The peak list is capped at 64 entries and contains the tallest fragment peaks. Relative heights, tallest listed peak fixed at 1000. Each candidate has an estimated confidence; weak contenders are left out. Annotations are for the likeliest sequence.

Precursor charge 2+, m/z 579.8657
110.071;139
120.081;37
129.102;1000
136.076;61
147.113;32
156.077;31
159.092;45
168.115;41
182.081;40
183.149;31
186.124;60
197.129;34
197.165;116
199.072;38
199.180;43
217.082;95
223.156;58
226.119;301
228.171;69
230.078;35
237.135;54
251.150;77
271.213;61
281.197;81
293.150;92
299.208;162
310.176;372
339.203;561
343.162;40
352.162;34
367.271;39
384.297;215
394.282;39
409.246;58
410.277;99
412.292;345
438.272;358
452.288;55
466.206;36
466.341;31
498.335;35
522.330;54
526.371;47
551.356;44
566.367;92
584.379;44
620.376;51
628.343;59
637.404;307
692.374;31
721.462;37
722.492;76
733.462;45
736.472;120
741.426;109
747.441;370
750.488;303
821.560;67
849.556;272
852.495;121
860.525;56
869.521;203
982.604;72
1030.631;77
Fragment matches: 182.08 is y1 +Y, 310.18 is y2 +K, 409.25 is y3 +V, 522.33 is y4 +L, 747.44 is y6 +PQ, 860.53 is y7 +I, 1030.63 is y9 +GI, 186.12 is b2 +KG, 299.21 is b3 +I, 412.29 is b4 +I, 637.40 is b6 +PQ, 750.49 is b7 +L, 849.56 is b8 +V, 293.15 is y2-17, 168.12 is b2-18, 281.20 is b3-18, 394.28 is b4-18, 620.38 is b6-17, 733.46 is b7-17, 271.21 is a3, 384.30 is a4, 722.49 is a7, 821.56 is a8, 339.20 is internal IPQ, 438.27 is internal PQLV, 452.29 is internal IIPQ, 566.37 is internal PQLVK, 136.08 is immonium Y
Call: KGIIPQLVKY
Certainty: 99%
Bond coverage: 8 of 9
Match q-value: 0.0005
Source protein: L-lactate dehydrogenase (ldh-1, Q27888)

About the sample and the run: The sample was prepared from Caenorhabditis elegans. The sample: strain: syp-4::ha(ie29); gfp::cosa-1(meIs8); genotype: HA-tagged SYP-4, GFP-tagged COSA-1; material: meiotic nuclei from germline; time: young adult (48 hours after L1); medium: peptone-enriched nematode growth medium with E. coli OP50; treatment: bait: anti-HA antibody (SYP-4::HA); extract: anti-HA immunoprecipitation, in-gel digestion. Digestion enzyme: chymotrypsin.